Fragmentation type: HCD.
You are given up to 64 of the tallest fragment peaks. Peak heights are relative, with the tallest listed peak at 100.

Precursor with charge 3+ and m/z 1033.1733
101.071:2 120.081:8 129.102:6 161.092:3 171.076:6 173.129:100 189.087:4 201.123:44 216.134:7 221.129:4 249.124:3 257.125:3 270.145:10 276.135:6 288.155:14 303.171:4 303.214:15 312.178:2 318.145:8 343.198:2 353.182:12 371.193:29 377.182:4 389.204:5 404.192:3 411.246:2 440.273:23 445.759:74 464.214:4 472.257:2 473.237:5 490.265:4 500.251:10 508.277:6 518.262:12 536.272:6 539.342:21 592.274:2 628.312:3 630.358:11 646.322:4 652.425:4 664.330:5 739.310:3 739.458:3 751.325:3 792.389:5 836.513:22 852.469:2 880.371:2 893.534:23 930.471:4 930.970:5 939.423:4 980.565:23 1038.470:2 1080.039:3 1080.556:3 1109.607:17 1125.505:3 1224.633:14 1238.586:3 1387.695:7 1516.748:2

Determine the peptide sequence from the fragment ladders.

From precursor m/z 1033.1733 and charge 3+, the neutral mass comes to 3096.498 Da.

y fragments, read from the C-terminus, starting with one water and one proton (19.018):
y2 303.214: +284.196 = maybe K + R; order not shown
y3 440.273: +137.059 = H
y4 539.342: +99.069 = V
y5 652.425: +113.083 = L/I
y6 739.458: +87.033 = S
y7 836.513: +97.055 = P
y8 893.534: +57.021 = G
y9 980.565: +87.031 = S
y10 1109.607: +129.042 = E
y11 1224.633: +115.026 = D
y12 1387.695: +163.062 = Y
y13 1516.748: +129.053 = E
The whole peptide (MH+) lies 1580.76 above the last y ion, matching an unread stretch

b ions: N-terminus first, starting mass one proton (1.007):
b2 201.123: +200.116 = maybe L/I + S, or T + V; order not shown
b3 288.155: +87.032 = S
b4 389.204: +101.049 = T
b5 536.272: +147.068 = F
b6 664.330: +128.058 = Q
b7 792.389: +128.059 = Q
b8 939.423: +147.034 = M(+15.99)
b9 1125.505: +186.082 = W
b10 1238.586: +113.081 = L/I

Between the cleavages of b 1238.586 and y 1516.748, by the precursor mass: 343.18 = an unread stretch

The steps fix {200.116}STFQQM[Oxidation]WL{343.18}EYDESGPSLVH{284.196}, where a mass stands for residues that they leave open. L is written for L/I.

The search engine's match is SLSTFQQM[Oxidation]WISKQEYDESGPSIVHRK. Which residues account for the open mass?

SL accounts for the 200.116 gap (calc. 200.116).
SKQ accounts for the 343.18 gap (calc. 343.186).
RK accounts for the 284.196 gap (calc. 284.196).
Peptide mass: 3096.497 Da (calculated).

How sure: 99%
Labelled peaks: 303.214 y2; 440.273 y3; 539.342 y4; 652.425 y5; 739.458 y6; 836.513 y7; 893.534 y8; 980.565 y9; 1109.607 y10; 1224.633 y11; 1387.695 y12; 1516.748 y13; 930.471 y16 2+; 1080.039 y18 2+; 201.123 b2; 288.155 b3; 389.204 b4; 536.272 b5; 664.330 b6; 792.389 b7; 939.423 b8; 1125.505 b9; 1238.586 b10; 129.102 y1-H2O; 270.145 b3-H2O; 371.193 b4-H2O; 518.262 b5-H2O; 646.322 b6-H2O; 173.129 a2; 508.277 a5; 161.092 internal ST-CO; 171.076 internal ST-H2O; 189.087 internal ST; 216.134 internal SK; 221.129 internal TF-CO; 249.124 internal TF; 257.125 internal QQ; 276.135 internal FQ; 377.182 internal TFQ; 404.192 internal FQQ; 464.214 internal STFQ; 473.237 internal SKQE; 101.071 imm. Q; 120.081 imm. F; 930.970 y16 2+ isotope